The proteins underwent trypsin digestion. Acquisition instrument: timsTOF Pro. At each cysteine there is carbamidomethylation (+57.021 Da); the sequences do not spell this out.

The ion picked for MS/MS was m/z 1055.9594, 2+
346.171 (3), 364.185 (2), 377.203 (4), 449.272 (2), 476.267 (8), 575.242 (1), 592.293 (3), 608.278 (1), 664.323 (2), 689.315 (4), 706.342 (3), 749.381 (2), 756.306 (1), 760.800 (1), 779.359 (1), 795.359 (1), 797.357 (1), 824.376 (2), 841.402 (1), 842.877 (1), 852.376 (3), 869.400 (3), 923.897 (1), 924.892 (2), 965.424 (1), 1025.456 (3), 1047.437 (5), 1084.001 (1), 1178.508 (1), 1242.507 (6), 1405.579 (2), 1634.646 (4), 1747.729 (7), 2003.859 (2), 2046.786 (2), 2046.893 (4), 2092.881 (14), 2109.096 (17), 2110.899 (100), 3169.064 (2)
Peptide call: YTVIDNYGCM[Oxidation]VDGMVTEK [near certain]
Formula: C89H139N21O32S3; Calculated mass: 2109.9057 Da; Precursor error: -0.7 ppm; Matched intensity: 74%; From protein: Zona pellucida glycoprotein 3c (zp3c, A0A8C9XZZ0); Location: 288-305
Peak assignments: {"b3-H2O+": 346.171, "b3+": 364.185, "y3+": 377.203, "y4+": 476.267, "b5+": 592.293, "y6+": 664.323, "b6-NH3+": 689.315, "b6+": 706.342, "y7+": 779.359, "a7+": 841.402, "b7-NH3+": 852.376, "b7+": 869.400, "y16++": 923.897, "y17-H2O++": 965.424, "y9+": 1025.456, "precursor-NH3++": 1047.437, "y11-CH4SO+": 1178.508, "y11+": 1242.507, "y12+": 1405.579, "y14+": 1634.646, "y15+": 1747.729, "precursor+": 2110.899}